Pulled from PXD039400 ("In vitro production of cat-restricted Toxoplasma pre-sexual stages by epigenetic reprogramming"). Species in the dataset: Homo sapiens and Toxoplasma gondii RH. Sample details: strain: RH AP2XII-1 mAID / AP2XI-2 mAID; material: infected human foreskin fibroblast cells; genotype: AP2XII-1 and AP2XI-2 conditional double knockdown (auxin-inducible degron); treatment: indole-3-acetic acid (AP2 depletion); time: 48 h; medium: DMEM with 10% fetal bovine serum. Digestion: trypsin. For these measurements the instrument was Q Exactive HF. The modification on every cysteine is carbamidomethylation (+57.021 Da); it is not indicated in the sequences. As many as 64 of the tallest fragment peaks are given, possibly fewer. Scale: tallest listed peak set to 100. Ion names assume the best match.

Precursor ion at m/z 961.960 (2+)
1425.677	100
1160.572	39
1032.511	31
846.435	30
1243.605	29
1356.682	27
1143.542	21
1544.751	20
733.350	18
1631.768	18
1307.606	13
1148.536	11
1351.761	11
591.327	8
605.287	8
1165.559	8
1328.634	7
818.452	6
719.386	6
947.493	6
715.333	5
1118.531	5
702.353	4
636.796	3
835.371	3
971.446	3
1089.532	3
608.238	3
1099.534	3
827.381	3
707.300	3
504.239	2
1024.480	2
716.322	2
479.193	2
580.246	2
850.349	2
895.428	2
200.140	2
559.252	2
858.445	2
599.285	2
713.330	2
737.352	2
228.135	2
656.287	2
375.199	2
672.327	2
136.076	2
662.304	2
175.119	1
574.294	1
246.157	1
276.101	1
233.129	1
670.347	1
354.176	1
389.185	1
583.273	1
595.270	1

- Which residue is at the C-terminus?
  It is arginine (R).

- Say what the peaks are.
  - 175.119: y1
- 200.140: a2
- 228.135: b2
- 246.157: y2
- 276.101: SGM internal
- 354.176: b4-H2O
- 375.199: y3
- 389.185: LM[Oxidation]Q internal
- 504.239: y4
- 599.285: b6-NH3
- 605.287: y5
- 715.333: y6-H2O
- 716.322: y6-NH3
- 733.350: y6
- 846.435: y7
- 1032.511: y8
- 1143.542: y9-NH3
- 1160.572: y9
- 1243.605: y10-CH4SO
- 1307.606: y10
- 1544.751: y13-CH4SO

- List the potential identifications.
  NLSGMLM[Oxidation]QWIQTEEAR, probability 99%